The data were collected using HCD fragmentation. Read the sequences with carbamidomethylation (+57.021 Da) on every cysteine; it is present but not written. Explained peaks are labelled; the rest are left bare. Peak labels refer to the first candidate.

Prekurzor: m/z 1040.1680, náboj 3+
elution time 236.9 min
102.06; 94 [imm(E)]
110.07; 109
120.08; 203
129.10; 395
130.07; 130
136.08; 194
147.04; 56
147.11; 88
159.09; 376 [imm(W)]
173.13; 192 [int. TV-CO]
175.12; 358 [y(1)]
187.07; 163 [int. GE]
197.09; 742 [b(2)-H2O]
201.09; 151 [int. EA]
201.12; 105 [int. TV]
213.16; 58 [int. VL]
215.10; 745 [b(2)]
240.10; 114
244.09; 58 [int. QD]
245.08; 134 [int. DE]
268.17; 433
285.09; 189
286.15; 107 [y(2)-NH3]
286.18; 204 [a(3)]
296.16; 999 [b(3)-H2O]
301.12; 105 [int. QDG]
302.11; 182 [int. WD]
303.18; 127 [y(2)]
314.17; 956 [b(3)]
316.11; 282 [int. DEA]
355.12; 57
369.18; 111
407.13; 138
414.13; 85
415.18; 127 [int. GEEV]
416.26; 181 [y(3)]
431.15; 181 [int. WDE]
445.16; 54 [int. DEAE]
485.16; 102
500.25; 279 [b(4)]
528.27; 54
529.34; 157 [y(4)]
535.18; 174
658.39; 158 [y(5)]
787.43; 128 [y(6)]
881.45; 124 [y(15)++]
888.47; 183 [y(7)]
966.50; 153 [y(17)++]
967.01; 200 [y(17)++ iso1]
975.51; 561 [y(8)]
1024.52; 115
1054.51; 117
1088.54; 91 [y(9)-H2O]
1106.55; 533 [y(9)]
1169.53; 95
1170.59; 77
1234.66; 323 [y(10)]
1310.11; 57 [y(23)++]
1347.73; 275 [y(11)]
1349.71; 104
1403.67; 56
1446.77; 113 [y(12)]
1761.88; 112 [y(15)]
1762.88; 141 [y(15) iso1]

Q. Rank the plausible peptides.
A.
1. (ac)-ATVWDEAEQDGIGEEVLKMSTEEIIQR (confidence 99%)

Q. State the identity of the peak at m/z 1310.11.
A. Peak m/z 1310.11 -> y(23)++: the last 23 residues (DEAEQDGIGEEVLKMSTEEIIQR), charge 2+.

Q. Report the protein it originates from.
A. 26S proteasome regulatory subunit 6A (PSMC3, P17980), residues 18 to 44.

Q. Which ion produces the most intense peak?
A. The signal at m/z 296.16 is annotated b(3)-H2O: the first 3 residues (ATV), charge 1+ after loss of water.